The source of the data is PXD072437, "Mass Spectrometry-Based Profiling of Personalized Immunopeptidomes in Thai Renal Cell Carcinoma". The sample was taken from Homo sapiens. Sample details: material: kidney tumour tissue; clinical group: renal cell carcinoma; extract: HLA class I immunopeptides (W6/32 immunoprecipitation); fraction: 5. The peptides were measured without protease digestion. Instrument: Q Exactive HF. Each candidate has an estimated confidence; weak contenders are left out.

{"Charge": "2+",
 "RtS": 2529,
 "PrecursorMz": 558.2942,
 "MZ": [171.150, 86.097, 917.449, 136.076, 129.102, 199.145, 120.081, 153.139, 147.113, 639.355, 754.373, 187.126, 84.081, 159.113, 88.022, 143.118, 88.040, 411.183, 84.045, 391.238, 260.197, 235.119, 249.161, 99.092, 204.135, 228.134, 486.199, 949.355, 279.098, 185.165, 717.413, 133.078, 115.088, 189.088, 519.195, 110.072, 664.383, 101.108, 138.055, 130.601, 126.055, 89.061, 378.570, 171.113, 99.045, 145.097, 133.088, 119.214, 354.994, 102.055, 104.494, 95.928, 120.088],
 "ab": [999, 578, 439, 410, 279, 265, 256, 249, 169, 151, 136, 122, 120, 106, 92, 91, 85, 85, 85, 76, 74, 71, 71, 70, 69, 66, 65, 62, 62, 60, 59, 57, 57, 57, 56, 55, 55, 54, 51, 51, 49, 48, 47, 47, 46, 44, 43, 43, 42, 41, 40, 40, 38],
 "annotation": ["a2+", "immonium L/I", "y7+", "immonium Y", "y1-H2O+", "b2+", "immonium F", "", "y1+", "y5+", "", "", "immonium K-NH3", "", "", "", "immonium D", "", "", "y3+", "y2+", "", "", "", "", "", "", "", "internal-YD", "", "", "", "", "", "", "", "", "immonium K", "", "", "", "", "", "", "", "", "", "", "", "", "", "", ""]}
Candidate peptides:
#1 VVYDTFMLK - 0.99
Theoretical neutral mass: 1114.5733 Da
Explained intensity: 61%
Bonds covered: 5 of 8
From protein: Histone deacetylase 5 (HDAC5, Q9UQL6)
Protein's organism: Homo sapiens
Precursor neutral mass: 1114.574 Da
Residues the ladder does not order: Y3-D4, T5-F6